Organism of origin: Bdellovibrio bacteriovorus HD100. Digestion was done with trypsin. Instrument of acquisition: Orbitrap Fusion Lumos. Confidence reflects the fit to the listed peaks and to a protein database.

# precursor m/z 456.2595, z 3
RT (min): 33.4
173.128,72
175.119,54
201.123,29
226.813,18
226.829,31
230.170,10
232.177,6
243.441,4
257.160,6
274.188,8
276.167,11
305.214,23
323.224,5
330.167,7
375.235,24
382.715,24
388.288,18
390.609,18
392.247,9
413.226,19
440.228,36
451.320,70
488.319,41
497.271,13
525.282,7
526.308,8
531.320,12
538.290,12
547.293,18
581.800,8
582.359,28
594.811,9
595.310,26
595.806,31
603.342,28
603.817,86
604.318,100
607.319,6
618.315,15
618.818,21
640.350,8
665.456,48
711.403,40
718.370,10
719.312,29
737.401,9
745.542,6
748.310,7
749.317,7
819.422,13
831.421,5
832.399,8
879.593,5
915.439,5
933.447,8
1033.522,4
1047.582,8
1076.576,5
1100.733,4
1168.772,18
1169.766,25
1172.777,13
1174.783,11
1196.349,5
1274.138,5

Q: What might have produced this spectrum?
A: (tmtpro)-SRTDDLTVR
P(correct): 0.99

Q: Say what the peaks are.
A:
mz,ion
175.119,y1 +R
274.188,y2 +V
375.235,y3 +T
488.319,y4 +L
603.342,y5 +D
718.370,y6 +D
819.422,y7 +T
392.247,b1 +(tmtpro)-S
382.715,b4++ +RTD
440.228,b5++ +D
547.293,b7++ +LT
257.160,y2-NH3
531.320,b2-NH3
538.290,b7-H2O++
330.167,internal DLT
305.214,whole tag

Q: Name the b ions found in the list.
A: b1, b4, b5 and b7.

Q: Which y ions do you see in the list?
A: y1, y2, y3, y4, y5, y6 and y7.

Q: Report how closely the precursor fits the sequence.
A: Calculated m/z: 456.2585; error: +2.2 ppm.